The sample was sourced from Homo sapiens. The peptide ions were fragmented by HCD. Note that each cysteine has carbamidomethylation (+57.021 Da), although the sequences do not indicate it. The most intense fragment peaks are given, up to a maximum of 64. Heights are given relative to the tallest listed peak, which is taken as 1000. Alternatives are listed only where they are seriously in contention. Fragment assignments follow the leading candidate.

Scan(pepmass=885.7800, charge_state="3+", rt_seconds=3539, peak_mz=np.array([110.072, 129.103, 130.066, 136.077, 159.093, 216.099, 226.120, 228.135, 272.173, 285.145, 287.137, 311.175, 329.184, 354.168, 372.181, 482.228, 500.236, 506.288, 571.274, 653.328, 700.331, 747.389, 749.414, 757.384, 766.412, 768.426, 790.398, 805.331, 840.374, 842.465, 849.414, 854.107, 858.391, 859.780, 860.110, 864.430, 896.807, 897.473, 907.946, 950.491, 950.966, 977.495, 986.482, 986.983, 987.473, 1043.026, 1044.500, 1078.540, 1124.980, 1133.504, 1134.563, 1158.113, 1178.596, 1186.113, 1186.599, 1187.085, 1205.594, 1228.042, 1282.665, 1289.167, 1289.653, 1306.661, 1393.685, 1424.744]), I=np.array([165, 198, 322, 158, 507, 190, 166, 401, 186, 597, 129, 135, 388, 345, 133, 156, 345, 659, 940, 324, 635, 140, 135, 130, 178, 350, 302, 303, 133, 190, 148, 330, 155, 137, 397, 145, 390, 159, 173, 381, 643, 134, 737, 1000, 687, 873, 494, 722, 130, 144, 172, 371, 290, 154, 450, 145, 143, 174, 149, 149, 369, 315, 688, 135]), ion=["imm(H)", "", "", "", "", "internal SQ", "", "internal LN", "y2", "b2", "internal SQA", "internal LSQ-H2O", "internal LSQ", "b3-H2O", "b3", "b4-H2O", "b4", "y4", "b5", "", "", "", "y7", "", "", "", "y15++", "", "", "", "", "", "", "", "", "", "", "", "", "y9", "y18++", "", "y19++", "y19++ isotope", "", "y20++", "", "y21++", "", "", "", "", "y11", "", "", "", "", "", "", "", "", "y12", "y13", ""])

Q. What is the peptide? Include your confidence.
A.
- [Acetyl]-ELSQALASSFSVSQDLNSTAAPHPR	99%

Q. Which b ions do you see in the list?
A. b2, b3, b4 and b5.